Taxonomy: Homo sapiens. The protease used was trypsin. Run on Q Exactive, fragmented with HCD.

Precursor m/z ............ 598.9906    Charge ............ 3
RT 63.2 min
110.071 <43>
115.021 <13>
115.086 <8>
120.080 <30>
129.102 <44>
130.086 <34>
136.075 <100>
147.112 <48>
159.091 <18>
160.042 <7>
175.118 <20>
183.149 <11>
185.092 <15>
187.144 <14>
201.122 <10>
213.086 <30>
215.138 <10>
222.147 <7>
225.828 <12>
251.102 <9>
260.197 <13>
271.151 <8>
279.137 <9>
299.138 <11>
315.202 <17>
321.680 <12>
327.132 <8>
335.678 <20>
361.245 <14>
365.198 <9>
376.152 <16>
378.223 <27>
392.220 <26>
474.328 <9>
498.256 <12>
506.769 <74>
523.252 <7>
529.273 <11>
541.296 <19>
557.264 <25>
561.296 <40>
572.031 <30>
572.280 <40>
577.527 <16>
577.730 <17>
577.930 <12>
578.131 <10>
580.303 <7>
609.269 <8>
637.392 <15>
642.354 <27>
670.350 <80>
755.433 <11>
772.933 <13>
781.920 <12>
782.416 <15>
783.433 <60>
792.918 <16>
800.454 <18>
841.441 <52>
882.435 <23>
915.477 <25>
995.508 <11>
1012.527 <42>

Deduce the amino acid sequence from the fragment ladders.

The 3+ precursor ion, m/z 598.9906, has neutral mass 1793.950 Da.

y ions: C-terminus first, starting mass water plus a proton (19.018):
y1 147.112: +128.094 = K
y2 260.197: +113.085 = L/I
y3 361.245: +101.048 = T
y4 474.328: +113.083 = L/I
y5 637.392: +163.064 = Y
y6 800.454: +163.062 = Y
y7 915.477: +115.023 = D
y8 1012.527: +97.050 = P
Gap between the last y ion and the whole peptide (MH+): 782.43 = a gap, left open

Beginning at a proton (1.007), read the b ions from the N-terminus:
b(n) 670.350: +669.343 = a gap, left open
b(n) 783.433: +113.083 = L/I
b(n) 995.508: +212.075 = tentatively D + P, order unknown

Putting the steps together: [669.343]LPDYYLTLK. This is not a full sequence. L stands for leucine or isoleucine, which have the same mass.

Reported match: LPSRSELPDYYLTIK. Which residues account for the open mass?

LPSRSE accounts for the 669.343 gap (calc. 669.345).
The peptide's calculated mass is 1793.956 Da.

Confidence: 99%
Ions assigned: y1 +K at 147.11, y2 +I at 260.20, y3 +T at 361.25, y4 +L at 474.33, y5 +Y at 637.39, y6 +Y at 800.45, y7 +D at 915.48, y8 +P at 1012.53, y8++ at 506.77, y13++ at 792.92, y14++ +P at 841.44, y14+++ at 561.30, b6 at 670.35, b6++ at 335.68, b7 +L at 783.43, b7++ at 392.22, b9 +PD at 995.51, b9++ at 498.26, y1-H2O at 129.10, y1-NH3 at 130.09, a2 at 183.15, a6 at 642.35, PS internal at 185.09, LT-CO internal at 187.14, PD internal at 213.09, LT internal at 215.14, YY-CO internal at 299.14, YY internal at 327.13, PDY internal at 376.15, PSRSE internal at 557.26, Imm-Y at 136.08